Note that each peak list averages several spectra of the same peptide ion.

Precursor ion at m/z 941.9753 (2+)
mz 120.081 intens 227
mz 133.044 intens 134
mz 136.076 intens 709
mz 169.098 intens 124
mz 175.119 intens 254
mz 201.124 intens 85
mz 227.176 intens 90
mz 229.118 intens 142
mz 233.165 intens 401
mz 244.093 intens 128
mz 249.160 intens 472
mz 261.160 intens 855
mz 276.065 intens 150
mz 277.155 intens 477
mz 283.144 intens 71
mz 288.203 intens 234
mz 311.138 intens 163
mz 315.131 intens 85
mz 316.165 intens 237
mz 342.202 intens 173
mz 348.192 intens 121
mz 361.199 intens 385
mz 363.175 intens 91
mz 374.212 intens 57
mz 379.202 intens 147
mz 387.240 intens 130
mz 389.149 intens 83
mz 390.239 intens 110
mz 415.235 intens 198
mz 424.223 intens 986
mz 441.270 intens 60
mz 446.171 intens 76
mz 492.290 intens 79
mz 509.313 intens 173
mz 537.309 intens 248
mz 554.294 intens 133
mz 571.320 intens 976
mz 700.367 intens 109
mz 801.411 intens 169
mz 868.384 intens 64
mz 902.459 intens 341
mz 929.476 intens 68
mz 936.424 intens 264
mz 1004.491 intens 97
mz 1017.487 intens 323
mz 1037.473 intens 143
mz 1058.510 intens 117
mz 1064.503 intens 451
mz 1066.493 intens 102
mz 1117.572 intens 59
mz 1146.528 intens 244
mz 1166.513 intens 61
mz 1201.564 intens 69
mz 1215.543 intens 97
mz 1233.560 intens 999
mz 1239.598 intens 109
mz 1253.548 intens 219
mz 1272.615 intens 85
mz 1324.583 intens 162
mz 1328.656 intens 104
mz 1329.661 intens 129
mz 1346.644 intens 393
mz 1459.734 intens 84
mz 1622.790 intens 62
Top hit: LFYLISEDTTEPGELR, near certain
PTMs: none
Elemental formula: C85H131N19O29
Share of listed intensity explained: 66%
Bonds covered: 12 of 15
Order taken from the database: L1-F2, P12-E14
Peak assignments:
m/z 120.081: immonium F
m/z 136.076: immonium Y
m/z 175.119: y1
m/z 201.124: internal IS
m/z 227.176: internal LI
m/z 233.165: a2
m/z 249.160: internal YL-CO
m/z 261.160: b2
m/z 277.155: internal YL
m/z 283.144: internal FY-CO
m/z 288.203: y2
m/z 311.138: internal FY
m/z 390.239: internal YLI
m/z 424.223: b3
m/z 509.313: a4
m/z 537.309: b4
m/z 554.294: y5-NH3
m/z 571.320: y5
m/z 700.367: y6
m/z 801.411: y7
m/z 902.459: y8
m/z 1017.487: y9
m/z 1146.528: y10
m/z 1215.543: y11-H2O
m/z 1233.560: y11
m/z 1346.644: y12
m/z 1459.734: y13
m/z 1622.790: y14

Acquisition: The sample was taken from Escherichia coli. Ion dissociation was performed by HCD.